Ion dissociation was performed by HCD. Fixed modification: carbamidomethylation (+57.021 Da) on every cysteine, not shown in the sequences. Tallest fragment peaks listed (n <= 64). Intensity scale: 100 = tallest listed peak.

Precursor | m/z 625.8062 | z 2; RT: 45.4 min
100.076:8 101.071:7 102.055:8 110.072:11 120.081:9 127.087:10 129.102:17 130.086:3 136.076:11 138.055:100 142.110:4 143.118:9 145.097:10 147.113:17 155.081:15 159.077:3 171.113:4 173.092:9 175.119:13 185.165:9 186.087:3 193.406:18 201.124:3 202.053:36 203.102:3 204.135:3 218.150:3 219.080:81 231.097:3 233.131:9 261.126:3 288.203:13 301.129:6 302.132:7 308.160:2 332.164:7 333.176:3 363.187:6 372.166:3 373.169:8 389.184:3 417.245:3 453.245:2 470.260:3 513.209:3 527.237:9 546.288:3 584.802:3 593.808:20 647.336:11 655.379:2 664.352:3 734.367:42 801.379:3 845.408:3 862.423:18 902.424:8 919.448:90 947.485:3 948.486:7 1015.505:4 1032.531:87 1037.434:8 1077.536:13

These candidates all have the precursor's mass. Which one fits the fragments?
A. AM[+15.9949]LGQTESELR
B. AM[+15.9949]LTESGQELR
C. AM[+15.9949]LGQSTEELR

C, i.e. AM[+15.9949]LGQSTEELR.

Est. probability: 99%
Labelled peaks:
| m/z | ion |
|---|---|
| 175.119 | y1+ |
| 288.203 | y2+ |
| 417.245 | y3+ |
| 546.288 | y4+ |
| 647.336 | y5+ |
| 734.367 | y6+ |
| 862.423 | y7+ |
| 919.448 | y8+ |
| 1032.531 | y9+ |
| 219.080 | b2+ |
| 332.164 | b3+ |
| 389.184 | b4+ |
| 902.424 | y8-NH3+ |
| 1015.505 | y9-NH3+ |
| 155.081 | b2-CH4SO+ |
| 453.245 | b5-CH4SO+ |
| 593.808 | precursor-CH4SO++ |
| 143.118 | LG-CO internal |
| 171.113 | LG internal |
| 186.087 | GQ internal |
| 203.102 | TE-CO internal |
| 231.097 | TE internal |
| 233.131 | M[+15.9949]L-CO internal |
| 261.126 | M[+15.9949]L internal |
| 101.071 | immonium Q |
| 102.055 | immonium E |